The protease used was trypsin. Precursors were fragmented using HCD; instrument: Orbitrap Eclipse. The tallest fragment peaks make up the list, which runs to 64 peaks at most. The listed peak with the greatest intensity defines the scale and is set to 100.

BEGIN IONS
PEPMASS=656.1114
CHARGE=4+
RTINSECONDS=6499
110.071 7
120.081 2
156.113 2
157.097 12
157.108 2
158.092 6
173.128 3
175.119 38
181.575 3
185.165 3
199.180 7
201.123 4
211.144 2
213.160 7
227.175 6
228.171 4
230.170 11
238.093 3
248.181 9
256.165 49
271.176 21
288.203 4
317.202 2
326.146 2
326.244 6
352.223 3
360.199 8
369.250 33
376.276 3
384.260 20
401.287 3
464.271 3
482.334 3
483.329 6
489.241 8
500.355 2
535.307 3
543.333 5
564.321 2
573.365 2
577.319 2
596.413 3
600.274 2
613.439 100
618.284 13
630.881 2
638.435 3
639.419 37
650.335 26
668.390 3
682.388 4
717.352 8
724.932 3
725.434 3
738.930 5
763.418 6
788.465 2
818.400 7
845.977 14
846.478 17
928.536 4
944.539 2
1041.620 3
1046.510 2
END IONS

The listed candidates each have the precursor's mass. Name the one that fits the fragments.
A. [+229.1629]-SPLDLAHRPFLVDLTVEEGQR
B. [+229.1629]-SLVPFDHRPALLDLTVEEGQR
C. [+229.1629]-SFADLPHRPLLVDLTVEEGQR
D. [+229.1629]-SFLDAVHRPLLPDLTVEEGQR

Best fit: C

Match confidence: secure
Fragment annotation: 110.071 (Imm-H) | 120.081 (Imm-F) | 157.108 (y1-H2O) | 158.092 (y1-NH3) | 175.119 (y1) | 230.170 (whole tag) | 317.202 (b1) | 326.244 (LLV internal) | 360.199 (y3) | 464.271 (b2) | 489.241 (y4) | 535.307 (b3) | 564.321 (b13^3+) | 577.319 (b8^2+) | 600.274 (y5-H2O) | 618.284 (y5) | 650.335 (b4) | 682.388 (b10^2+) | 717.352 (y6) | 738.930 (b11^2+) | 763.418 (b5) | 788.465 (b12^2+) | 818.400 (y7) | 845.977 (b13^2+) | 846.478 (b13^2+ M+1) | 944.539 (b15-NH3^2+) | 1046.510 (y9)